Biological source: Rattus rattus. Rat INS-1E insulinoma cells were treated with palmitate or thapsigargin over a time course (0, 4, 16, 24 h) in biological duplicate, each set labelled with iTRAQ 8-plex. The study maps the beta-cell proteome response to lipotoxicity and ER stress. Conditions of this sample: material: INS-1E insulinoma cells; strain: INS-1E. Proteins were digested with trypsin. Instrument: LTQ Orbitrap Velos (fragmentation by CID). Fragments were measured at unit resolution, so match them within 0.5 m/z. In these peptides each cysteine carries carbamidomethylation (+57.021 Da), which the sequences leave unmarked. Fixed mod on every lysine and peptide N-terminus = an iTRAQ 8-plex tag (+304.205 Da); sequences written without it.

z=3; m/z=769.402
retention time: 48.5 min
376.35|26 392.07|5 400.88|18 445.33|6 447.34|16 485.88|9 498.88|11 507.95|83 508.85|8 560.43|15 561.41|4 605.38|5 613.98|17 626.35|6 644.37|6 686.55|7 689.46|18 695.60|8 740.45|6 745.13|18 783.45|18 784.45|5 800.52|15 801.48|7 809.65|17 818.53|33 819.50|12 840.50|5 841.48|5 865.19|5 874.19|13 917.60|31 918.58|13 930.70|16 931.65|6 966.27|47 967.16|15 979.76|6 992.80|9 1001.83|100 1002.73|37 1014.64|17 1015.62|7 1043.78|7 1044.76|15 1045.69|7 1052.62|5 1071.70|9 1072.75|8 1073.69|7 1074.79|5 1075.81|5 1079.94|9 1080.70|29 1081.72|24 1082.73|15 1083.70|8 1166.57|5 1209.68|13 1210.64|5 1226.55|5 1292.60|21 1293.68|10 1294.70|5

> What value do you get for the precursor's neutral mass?
The calculation (m/z − 1.00728) × 3 returns 2305.184 Da.

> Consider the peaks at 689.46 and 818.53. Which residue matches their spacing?
They sit 129.07 apart, and that matches glutamate (E) (residue mass 129.04).

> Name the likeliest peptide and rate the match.
AALEEVYPDLTPEENRR [99%]

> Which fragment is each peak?
b1+: 376.35
y6++: 400.88
y3+: 445.33
b2+: 447.34
y8-H2O++: 498.88
y8++: 507.95
b3+: 560.43
b3+ isotope: 561.41
y10++: 613.98
b4+: 689.46
y11++: 695.60
y12++ or b11-H2O++: 745.13
y6-NH3+: 783.45
y6-NH3+ isotope: 784.45
y6+ or b5-H2O+: 800.52
y13++: 809.65
b5+: 818.53
b5+ isotope: 819.50
y14++: 874.19
b6+: 917.60
b6+ isotope: 918.58
y15++: 930.70
y16++: 966.27
y8+: 1014.64
y8+ isotope: 1015.62
a7+: 1052.62
b7+: 1080.70
b7+ isotope: 1081.72
y10-NH3+: 1209.68
y10-NH3+ isotope: 1210.64
y10+: 1226.55
b9+: 1292.60
b9+ isotope: 1293.68

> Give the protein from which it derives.
5'-3' exoribonuclease (Xrn2, A6K799, Rattus norvegicus), residues 660 to 676 (not unique: other genes encoding it, 1).

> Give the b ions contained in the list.
b1, b2, b3, b4, b5, b6, b7 and b9.

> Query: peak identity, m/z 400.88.
The peak at m/z 400.88 is y6++: the last 6 residues (PEENRR), charge 2+.